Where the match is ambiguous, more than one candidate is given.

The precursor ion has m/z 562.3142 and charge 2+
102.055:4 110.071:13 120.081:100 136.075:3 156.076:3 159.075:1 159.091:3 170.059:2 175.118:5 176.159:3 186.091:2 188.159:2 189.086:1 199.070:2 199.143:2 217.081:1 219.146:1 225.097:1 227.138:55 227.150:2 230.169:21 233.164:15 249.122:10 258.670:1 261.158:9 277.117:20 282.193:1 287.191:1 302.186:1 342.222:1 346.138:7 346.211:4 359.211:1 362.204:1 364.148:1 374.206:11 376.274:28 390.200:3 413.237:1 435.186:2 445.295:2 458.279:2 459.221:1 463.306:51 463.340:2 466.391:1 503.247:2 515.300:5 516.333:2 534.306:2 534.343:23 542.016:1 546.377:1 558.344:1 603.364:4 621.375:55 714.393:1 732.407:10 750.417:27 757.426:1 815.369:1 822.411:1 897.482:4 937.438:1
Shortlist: {"(ac)-ALFESASK(tmt)": "firm, 99%"}
PTMs: acetylation on the N-terminus and a TMT 6/10/11-plex tag on K8
Chemical formula: C48[13C]4H83N10[15N]O16
Theoretical neutral mass: 1122.6124 Da
Cleavages seen: 6 of 7
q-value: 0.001
From protein: Gasdermin pore forming domain-containing protein (NEMVEDRAFT_v1g248453, A7T146)
Organism: Nematostella vectensis
Measured neutral mass: 1122.614 Da
Assigned peaks:
mz,ion
102.055,E immonium
120.081,F immonium
159.075,SA internal
189.086,ES-CO internal
199.070,ES-H2O internal
199.143,a2
217.081,ES internal
227.138,b2
230.169,cleaved tag
233.164,LF-CO internal
249.122,FE-CO internal
261.158,LF internal
277.117,FE internal
302.186,y4-H2O 2+
346.138,FES-H2O internal
346.211,a3
364.148,FES internal
374.206,b3
376.274,y1
390.200,LFE internal
435.186,FESA internal
445.295,y2-H2O
463.306,y2
503.247,b4
516.333,y3-H2O
534.343,y3
603.364,y4-H2O
621.375,y4
732.407,y5-H2O
750.417,y5
897.482,y6

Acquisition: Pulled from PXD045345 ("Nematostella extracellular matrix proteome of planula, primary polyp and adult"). Taxonomy: Nematostella vectensis. Sample details: material: decellularized mesoglea (extracellular matrix). The proteins underwent trypsin digestion. The mass spectrometer was Q Exactive.